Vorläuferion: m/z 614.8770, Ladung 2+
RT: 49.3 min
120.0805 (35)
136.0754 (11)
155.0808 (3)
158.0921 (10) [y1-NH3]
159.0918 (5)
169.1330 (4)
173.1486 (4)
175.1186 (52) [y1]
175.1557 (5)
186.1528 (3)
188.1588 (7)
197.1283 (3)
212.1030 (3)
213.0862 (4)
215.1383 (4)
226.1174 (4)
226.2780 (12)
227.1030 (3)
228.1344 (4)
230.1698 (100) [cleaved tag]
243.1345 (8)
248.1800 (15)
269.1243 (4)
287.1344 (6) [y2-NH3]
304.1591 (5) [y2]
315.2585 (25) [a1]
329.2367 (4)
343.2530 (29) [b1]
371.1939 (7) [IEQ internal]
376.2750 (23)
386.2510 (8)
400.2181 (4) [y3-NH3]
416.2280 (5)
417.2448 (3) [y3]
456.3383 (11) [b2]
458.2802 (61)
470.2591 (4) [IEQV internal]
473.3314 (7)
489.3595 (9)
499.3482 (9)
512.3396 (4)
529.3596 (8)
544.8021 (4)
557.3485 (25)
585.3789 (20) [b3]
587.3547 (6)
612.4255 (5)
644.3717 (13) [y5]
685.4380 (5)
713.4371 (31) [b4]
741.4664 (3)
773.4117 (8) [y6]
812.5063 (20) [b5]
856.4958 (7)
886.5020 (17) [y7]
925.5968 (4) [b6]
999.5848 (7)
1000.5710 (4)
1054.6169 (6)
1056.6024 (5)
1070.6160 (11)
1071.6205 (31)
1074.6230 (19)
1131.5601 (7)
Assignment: [TMT6plex]-IIEQVLER (0.99)
PTMs: a TMT 6/10/11-plex tag on the N-terminus; Precursor mass error: +0.4 ppm; Cleavages seen: 7 of 7

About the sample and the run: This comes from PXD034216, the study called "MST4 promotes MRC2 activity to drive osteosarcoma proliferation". The specimen is from Homo sapiens. The study examines how the kinase MST4 drives osteosarcoma cell proliferation. SaOS-2 osteosarcoma cells overexpressing MST4 were compared with empty-vector control cells (three dish replicates each) by TMT-labelled quantitative proteomics, with follow-up PRM validation and siRNA knockdown of candidate proteins. Conditions of this sample: strain: SaOS-2; material: osteosarcoma cells; tmt mix: MST4 overexpression and empty vector control, three replicates each. The protease used was trypsin. The measurements used Orbitrap Fusion as the mass spectrometer and HCD for fragmentation.